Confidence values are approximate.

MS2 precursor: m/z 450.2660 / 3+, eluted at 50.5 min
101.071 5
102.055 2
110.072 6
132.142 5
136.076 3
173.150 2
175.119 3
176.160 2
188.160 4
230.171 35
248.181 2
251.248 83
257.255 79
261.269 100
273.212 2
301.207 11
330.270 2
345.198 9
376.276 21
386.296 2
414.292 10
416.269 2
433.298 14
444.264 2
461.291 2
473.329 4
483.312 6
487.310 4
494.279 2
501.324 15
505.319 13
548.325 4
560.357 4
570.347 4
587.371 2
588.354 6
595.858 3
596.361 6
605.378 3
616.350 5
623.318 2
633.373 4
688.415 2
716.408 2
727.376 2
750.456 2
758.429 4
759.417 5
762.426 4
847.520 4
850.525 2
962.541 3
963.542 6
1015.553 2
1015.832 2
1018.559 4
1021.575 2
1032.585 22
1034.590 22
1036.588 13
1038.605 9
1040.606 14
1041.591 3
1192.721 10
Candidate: [+229.1629]-AISSQQEK[+229.1629] (firm, 99%)
PTMs: a TMT 6/10/11-plex tag on the N-terminus and a TMT 6/10/11-plex tag on K8
Chemical formula: C52[13C]8H103N13[15N]2O19
Calculated mass: 1347.7764 Da
Intensity explained: 25%
Protein: Spectrin alpha (MGAL_10B045158, A0A8B6D810)
Location: 1450-1457
Species: Mytilus galloprovincialis
Neutral mass: 1347.776 Da
Matched peaks: 101.071 is immonium Q; 102.055 is immonium E; 230.171 is intact tag; 273.212 is a1; 301.207 is b1; 376.276 is y1; 386.296 is a2; 414.292 is b2; 444.264 is parent-H2O+++; 473.329 is a3; 483.312 is b3-H2O; 487.310 is y2-H2O; 501.324 is b3; 505.319 is y2; 560.357 is a4; 570.347 is b4-H2O; 588.354 is b4; 616.350 is y3-NH3; 633.373 is y3; 688.415 is a5; 716.408 is b5

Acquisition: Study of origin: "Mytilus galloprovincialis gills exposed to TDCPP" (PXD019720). Origin (species): Mytilus galloprovincialis. Recorded for this sample: run type: fraction series; material: gills; mixed conditions: control, solvent control (acetone) and TDCPP 10 µg/L at 7 and 28 days; extract: high pH reversed-phase peptide fraction; fraction: fraction 4. Peptides were produced with trypsin as the protease. The experiment used LTQ Orbitrap Elite as its mass spectrometer.